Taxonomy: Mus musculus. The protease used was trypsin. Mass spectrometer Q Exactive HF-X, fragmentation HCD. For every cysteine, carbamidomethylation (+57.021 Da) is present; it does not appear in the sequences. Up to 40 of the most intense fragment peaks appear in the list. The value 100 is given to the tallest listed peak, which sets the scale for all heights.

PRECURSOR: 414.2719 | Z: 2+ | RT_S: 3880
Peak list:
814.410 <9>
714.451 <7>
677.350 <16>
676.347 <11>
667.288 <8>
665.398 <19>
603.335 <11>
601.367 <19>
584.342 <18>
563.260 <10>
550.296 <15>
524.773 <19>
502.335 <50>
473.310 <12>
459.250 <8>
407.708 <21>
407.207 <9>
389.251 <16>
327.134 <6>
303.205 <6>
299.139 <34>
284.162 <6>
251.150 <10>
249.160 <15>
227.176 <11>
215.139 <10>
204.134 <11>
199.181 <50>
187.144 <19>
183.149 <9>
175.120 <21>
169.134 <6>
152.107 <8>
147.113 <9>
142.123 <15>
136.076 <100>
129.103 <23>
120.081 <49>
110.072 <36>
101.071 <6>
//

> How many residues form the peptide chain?
Residues: 8.

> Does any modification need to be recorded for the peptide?
No.

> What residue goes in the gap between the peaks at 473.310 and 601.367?
A gap of 128.057 fits glutamine (Q), residue mass 128.059.

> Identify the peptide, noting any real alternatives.
LLQGLVGK
Reliability: 99%
Other contenders: -

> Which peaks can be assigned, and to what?
| m/z | ion |
|---|---|
| 147.113 | y1+ |
| 204.134 | y2+ |
| 303.205 | y3+ |
| 473.310 | y5+ |
| 601.367 | y6+ |
| 714.451 | y7+ |
| 227.176 | b2+ |
| 129.103 | y1-H2O+ |
| 584.342 | y6-NH3+ |
| 199.181 | a2+ |
| 101.071 | imm(Q) |

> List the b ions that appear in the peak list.
b2.

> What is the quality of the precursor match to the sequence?
Taking 414.2711 as the calculated m/z, the error equals +1.9 ppm.

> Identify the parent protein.
Secretin (Sct, Q08535), residues 53 to 60.

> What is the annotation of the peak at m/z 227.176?
Ion: b2+. m/z: 227.176. Corresponds to the first 2 residues (LL), charge 1+.